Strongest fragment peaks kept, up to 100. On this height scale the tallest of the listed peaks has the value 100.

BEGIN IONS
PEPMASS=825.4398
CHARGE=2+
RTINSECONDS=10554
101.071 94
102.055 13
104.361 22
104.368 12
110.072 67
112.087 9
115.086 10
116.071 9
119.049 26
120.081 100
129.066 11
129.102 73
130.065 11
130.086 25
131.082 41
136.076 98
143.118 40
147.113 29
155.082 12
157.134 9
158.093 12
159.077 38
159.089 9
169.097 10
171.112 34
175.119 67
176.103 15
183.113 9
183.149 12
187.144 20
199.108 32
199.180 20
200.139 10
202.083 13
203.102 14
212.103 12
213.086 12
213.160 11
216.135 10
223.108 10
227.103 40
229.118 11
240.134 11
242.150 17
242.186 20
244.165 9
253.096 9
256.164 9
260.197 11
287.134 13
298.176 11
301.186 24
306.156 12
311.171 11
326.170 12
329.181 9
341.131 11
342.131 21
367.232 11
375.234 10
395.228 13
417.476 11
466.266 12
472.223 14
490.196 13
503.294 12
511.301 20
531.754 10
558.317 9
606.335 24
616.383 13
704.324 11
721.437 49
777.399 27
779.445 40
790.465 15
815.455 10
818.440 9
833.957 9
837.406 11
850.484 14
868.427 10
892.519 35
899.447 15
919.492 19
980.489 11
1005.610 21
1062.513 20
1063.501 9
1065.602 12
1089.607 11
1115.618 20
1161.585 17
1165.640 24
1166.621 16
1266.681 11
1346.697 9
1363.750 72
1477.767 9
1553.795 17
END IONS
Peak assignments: Imm-Y 136.08; Imm-Q 101.07; y11 1363.75; y1 175.12; a2 131.08; y6 779.45; b2 159.08; y7 892.52; y9 1165.64; y8 1005.61; PTC[+57.0215]I internal 472.22; y5 616.38; b3 287.13; y1-17 158.09; y4 503.29; QVT-18 internal 311.17; y10 1266.68; y3 375.23; Imm-R-17 112.09; y11-17 1346.70; QVT internal 329.18
Proposed peptide: SAQPTC[+57.0215]IIYLQVTR
Reliability: confident, 99%
Molecular formula: C72H120N20O22S
Calculated monoisotopic mass: 1648.8607 Da
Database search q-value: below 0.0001
From protein: D-amino-acid transaminase (L490_5025, A0ABR4RG62)
Protein positions: 88-101
Species: Bordetella bronchiseptica
Order not fixed by the main ion series: S1-A2, V12-T13

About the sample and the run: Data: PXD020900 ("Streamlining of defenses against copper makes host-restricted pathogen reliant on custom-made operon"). Derived from Bordetella bronchiseptica. Recorded for this sample: material: cells; medium: Stainer-Scholte medium. The enzyme used for digestion was trypsin. Recorded on Q Exactive.